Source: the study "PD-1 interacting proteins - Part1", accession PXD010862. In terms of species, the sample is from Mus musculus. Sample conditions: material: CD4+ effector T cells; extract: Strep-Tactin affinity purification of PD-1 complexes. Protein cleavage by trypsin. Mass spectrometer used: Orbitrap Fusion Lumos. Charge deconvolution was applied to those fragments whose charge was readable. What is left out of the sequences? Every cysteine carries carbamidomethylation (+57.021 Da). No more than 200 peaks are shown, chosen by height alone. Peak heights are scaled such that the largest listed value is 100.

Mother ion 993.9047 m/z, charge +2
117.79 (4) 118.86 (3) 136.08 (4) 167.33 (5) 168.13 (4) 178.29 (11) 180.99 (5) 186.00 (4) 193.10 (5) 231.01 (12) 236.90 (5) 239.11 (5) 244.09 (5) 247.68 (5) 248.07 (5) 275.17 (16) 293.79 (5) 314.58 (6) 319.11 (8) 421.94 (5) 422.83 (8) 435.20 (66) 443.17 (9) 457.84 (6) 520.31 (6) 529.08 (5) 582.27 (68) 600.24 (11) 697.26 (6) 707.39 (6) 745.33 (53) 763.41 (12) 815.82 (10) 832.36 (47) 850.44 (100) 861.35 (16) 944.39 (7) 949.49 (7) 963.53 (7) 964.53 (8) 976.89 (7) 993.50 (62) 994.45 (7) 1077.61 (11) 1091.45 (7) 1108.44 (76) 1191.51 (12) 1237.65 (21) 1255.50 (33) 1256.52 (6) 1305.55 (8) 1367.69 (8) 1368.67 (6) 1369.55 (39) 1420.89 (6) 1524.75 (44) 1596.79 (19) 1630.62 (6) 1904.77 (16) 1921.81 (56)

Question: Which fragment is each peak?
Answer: {"1108.44": "y8", "582.27": "y4", "435.20": "y3", "745.33": "y5", "832.36": "y6", "1369.55": "y10", "1255.50": "y9", "861.35": "b8-H2O", "275.17": "y2", "1191.51": "y9-CH4SO", "600.24": "b6-H2O", "815.82": "y12^2", "1305.55": "y10-CH4SO", "1091.45": "b10-CH4SO", "1630.62": "y12", "244.09": "b3", "136.08": "Imm-Y"}

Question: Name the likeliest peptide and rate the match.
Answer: EGGLNM(+15.99)NFM(+15.99)ESYFCQK
Confidence in the match: confident, 99%

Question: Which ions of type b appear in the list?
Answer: b3.

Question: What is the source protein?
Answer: Desmoglein-1 (DSG1, Q02413, Homo sapiens), residues 686 to 701.